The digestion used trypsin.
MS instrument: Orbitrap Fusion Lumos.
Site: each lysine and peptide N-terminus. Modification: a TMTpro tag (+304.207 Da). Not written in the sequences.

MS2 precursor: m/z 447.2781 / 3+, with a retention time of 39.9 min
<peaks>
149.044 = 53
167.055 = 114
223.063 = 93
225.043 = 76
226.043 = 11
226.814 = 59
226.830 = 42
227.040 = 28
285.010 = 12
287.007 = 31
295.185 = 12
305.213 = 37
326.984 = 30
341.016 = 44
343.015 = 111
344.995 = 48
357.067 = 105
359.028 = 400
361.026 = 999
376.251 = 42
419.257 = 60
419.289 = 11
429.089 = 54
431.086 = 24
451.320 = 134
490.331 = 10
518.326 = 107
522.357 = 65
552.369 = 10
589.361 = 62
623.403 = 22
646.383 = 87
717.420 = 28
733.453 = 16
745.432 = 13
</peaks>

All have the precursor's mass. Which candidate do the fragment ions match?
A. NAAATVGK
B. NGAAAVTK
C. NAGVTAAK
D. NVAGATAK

Choice D, NVAGATAK. Matches (b and y ions) = 2 for A, 3 for B, 4 for C and 8 for D.

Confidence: 99%
What each peak is:
y1	451.320
b2	518.326
b4	646.383
y2	522.357
b3	589.361
b1	419.257
tag ion	305.213
b5	717.420
y3	623.403
y5-H2O	733.453
a2	490.331